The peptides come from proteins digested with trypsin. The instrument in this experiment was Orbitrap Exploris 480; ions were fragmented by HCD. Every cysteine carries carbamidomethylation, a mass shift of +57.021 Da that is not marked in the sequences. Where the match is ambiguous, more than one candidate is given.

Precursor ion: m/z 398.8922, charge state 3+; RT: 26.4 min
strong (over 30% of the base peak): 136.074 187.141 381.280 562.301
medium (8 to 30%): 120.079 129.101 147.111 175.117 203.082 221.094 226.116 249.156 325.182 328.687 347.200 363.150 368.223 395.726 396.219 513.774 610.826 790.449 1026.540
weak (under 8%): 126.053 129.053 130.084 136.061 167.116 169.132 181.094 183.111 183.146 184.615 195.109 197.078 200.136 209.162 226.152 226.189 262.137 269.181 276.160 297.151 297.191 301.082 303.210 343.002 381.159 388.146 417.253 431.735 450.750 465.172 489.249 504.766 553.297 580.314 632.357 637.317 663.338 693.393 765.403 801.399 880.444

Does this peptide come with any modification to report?
No modifications to list.

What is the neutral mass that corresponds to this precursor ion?
M = (m/z − 1.00728) × 3 = 1193.655 Da.

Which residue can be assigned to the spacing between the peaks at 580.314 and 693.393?
Measured gap 113.079 versus residue mass 113.084: a match to leucine or isoleucine (L/I).

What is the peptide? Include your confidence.
LYQPLYNKR, almost certain, 99%

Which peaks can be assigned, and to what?
136.074 imm(Y) | 175.117 y1 | 249.156 a2 | 303.210 y2 | 347.200 y5(2+) | 395.726 y6(2+) | 417.253 y3 | 562.301 y4-H2O | 580.314 y4 | 693.393 y5 | 790.449 y6